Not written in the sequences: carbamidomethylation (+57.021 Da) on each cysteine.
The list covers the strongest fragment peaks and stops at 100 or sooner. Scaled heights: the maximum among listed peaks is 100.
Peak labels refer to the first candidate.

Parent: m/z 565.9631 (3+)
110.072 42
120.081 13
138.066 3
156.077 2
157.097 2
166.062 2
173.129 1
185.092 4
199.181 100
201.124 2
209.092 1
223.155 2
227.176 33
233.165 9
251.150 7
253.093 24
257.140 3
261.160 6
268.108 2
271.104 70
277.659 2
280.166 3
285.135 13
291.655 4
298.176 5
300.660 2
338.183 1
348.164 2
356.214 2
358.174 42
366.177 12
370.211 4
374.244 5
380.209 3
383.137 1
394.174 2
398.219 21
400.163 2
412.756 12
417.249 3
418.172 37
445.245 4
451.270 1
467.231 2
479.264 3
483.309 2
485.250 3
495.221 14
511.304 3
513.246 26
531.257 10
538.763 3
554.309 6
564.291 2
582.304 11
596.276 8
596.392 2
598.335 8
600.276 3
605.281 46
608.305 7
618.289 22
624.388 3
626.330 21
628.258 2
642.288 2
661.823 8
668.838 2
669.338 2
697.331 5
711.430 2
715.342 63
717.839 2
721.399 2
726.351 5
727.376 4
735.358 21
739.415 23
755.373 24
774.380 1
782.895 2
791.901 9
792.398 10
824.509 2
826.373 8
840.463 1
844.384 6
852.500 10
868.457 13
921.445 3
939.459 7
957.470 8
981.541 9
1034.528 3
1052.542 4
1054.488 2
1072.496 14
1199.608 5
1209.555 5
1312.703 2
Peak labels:
110.072  immonium H
120.081  immonium F
157.097  PS-CO internal
173.129  SI-CO internal
185.092  PS internal
199.181  a2
201.124  SI internal
223.155  LH-CO internal
227.176  b2
233.165  LF-CO internal
251.150  LH internal
253.093  y2-H2O
257.140  FH-CO internal
261.160  LF internal
271.104  y2
280.166  PSI-H2O internal
285.135  FH internal
298.176  PSI internal
358.174  y6^2
366.177  LHD internal
370.211  b6^2
374.244  b3
398.219  FLH internal
400.163  y3-H2O
418.172  y3
445.245  PSIF internal
479.264  LHDI internal
485.250  SIFH internal
495.221  HDIE internal
511.304  LFLH internal
513.246  y4-H2O
531.257  y4
582.304  PSIFH internal
596.276  y10-H2O^2
596.392  a5
600.276  y5-H2O
605.281  y10^2
618.289  y5
624.388  b5
661.823  y11^2
697.331  y6-H2O
715.342  y6
721.399  b6-H2O
726.351  y12-H2O^2
735.358  y12^2
739.415  b6
782.895  y13-H2O^2
791.901  y13^2
792.398  y13^2 isotope
824.509  a7
826.373  y7-H2O
844.384  y7
852.500  b7
939.459  y8-H2O
957.470  y8
981.541  b8
1054.488  y9-H2O
1072.496  y9
1209.555  y10
Proposed peptide: LLFLHDIEPSIFHD
Reliability: 0.99
Monoisotopic mass: 1694.8668 Da; Precursor mass error: +0.4 ppm; Bond coverage: 12 of 13; Order not shown by the fragments: H13-D14

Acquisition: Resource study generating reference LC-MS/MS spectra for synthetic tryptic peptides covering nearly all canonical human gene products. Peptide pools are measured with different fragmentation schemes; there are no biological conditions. The experiment used HCD for fragmentation. Sample: chemically synthesised peptides.